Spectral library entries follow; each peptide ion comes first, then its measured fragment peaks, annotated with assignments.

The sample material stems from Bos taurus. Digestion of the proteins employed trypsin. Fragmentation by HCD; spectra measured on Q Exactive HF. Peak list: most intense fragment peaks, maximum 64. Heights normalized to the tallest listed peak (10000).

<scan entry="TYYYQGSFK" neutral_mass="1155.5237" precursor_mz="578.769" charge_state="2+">
<MZ>110.071 120.081 129.102 130.085 136.076 138.065 147.113 157.133 159.092 173.128 175.119 178.134 183.150 199.181 200.140 201.125 215.139 216.100 221.088 223.155 226.121 227.178 232.140 237.123 242.150 243.136 251.150 258.148 265.119 290.161 299.138 352.197 355.072 356.072 357.069 438.233 440.260 441.206 458.240 537.275 545.266 549.273 566.293 570.301 621.300 674.371 684.410 692.332 708.331 729.352 751.326 795.356 798.407 805.420 862.439 888.461 892.419 897.482 906.466 913.428 927.458 942.421 955.437 1019.549</MZ>
<abundance>5469 1603 1152 415 1859 438 1174 374 432 1251 2255 1000 464 1027 1282 967 893 514 550 7568 356 402 845 5664 716 424 4285 376 911 799 381 583 633 875 570 751 363 834 480 361 684 545 581 411 483 834 616 1797 884 1193 622 923 452 1187 582 499 2046 360 10000 408 425 680 364 2203</abundance>
<label>"" "Imm-F" "y1-H2O" "y1-NH3" "Imm-Y" "" "y1" "" "" "" "" "" "" "" "" "" "" "" "" "" "" "" "" "a2" "" "" "" "" "b2" "" "" "" "" "" "" "y4" "" "" "" "" "" "y5-NH3" "y5" "" "" "" "" "" "" "y6" "" "" "" "" "" "" "y7" "" "" "" "" "" "" ""</label>
</scan>
How sure: confident, 99%

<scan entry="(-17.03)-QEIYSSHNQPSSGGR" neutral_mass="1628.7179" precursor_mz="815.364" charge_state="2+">
<MZ>110.071 136.075 147.112 175.119 227.475 227.504 242.152 244.167 245.078 255.147 312.168 328.195 329.182 346.208 354.165 357.174 358.124 390.199 443.212 459.293 470.223 471.210 521.755 537.267 557.257 560.278 571.212 588.234 616.299 638.779 639.291 643.390 670.314 671.828 671.973 688.338 700.879 743.387 751.366 757.853 758.015 772.511 786.390 792.863 797.368 802.378 806.360 806.858 887.355 939.438 942.399 974.424 975.432 1026.475 1042.496 1070.458 1091.446 1113.513 1170.505 1204.549 1301.550 1358.572 1359.558 1389.641</MZ>
<abundance>517 897 407 1624 535 616 481 410 549 692 1282 674 697 685 445 435 2045 495 1135 810 825 1992 421 399 797 2870 685 543 501 662 569 1890 422 9621 442 1169 592 1952 540 10000 585 523 417 981 1593 2253 1816 6029 1053 817 755 393 417 1058 4066 1022 411 1211 658 410 797 591 416 610</abundance>
<label>"Imm-H" "Imm-Y" "" "y1" "" "" "" "" "" "" "" "" "" "" "b3" "" "" "" "" "" "y9^2" "" "" "" "y11^2" "y6" "" "" "" "y12^2" "" "" "y7-H2O" "" "" "y7" "" "" "" "" "" "" "" "" "" "y8" "prec-H2O^2" "prec-NH3^2" "" "y9" "b8" "" "" "y10" "" "b9" "" "y11" "" "" "" "" "" "y13"</label>
</scan>
How sure: confident, 99%

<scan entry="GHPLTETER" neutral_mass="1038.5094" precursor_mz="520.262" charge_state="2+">
<MZ>110.071 122.071 129.102 130.085 136.076 147.065 147.113 149.045 150.045 150.066 166.061 167.055 167.093 175.119 178.061 183.149 195.087 201.124 221.088 229.120 235.144 240.134 258.142 269.125 275.125 281.051 283.050 296.123 299.061 301.058 327.965 344.977 345.978 346.970 405.214 415.037 416.037 417.033 422.222 528.258 552.774 559.297 560.300 592.300 601.308 618.316 635.298 642.307 661.298 662.292 675.338 697.363 746.375 748.383 776.315 777.318 801.408 827.436 828.405 843.433 845.434 876.383 900.458 927.441</MZ>
<abundance>1605 494 2710 286 1780 361 489 1277 529 714 313 347 3628 2008 3394 702 7778 944 301 323 1754 1140 659 466 440 1766 902 780 1752 933 296 313 466 409 464 313 617 458 915 315 320 284 311 389 1150 351 1547 335 300 421 1305 328 876 986 1196 2440 418 300 532 388 10000 514 302 331</abundance>
<label>"Imm-H" "" "" "" "" "" "" "" "" "" "" "" "a2" "y1" "" "" "b2" "" "" "" "" "" "" "" "" "" "" "" "" "" "" "" "" "" "" "" "" "" "" "" "" "" "" "" "" "" "y5" "" "" "" "" "" "" "y6" "" "" "" "" "y7-NH3" "" "y7" "" "" ""</label>
</scan>
How sure: confident, 99%

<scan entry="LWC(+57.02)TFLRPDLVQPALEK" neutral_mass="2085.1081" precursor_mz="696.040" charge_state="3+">
<MZ>129.102 130.087 132.081 133.043 141.102 147.113 159.092 169.097 170.060 173.128 187.086 200.141 201.123 204.133 227.490 228.134 240.134 258.145 272.176 276.155 282.181 300.170 319.163 347.116 389.238 411.224 505.241 557.327 615.817 619.282 667.375 668.358 678.333 685.387 689.904 700.357 730.307 747.339 763.438 813.962 846.410 885.473 890.419 893.981 897.549 899.438 957.449 958.438 974.467 987.022 1003.491 1070.599 1073.533 1074.551 1102.568 1109.625 1202.634 1230.627 1398.725 1399.710 1416.701 1511.811 1512.820 1640.875</MZ>
<abundance>1215 886 1300 794 9561 2406 4995 2333 1228 4375 3596 683 2261 1265 785 1477 832 2382 8540 2427 1412 4719 967 695 2412 1646 677 7090 1639 1788 694 1505 1105 668 1021 651 1132 1400 1915 4077 2230 825 1428 10000 895 1390 1324 757 1567 1534 1205 2037 974 917 2690 1262 1025 6250 1313 880 1046 936 1102 874</abundance>
<label>"y1-H2O" "y1-NH3" "" "Imm-C(cam)" "internal-PA-CO" "y1" "Imm-W" "internal-PA" "" "" "" "internal-VQ-CO" "" "" "" "internal-VQ" "" "y2-H2O" "a2" "y2" "internal-PAL" "b2" "" "internal-WC(+57.02)" "y3" "internal-PALE" "" "y5" "" "" "y6-H2O" "y6-NH3" "" "y6" "y12^2" "" "" "" "y13^2" "y14^2" "" "y15-NH3^2" "" "y15^2" "y8" "" "" "" "" "y16^2" "" "" "" "b8" "" "y10" "" "" "" "" "" "" "" ""</label>
</scan>
How sure: confident, 99%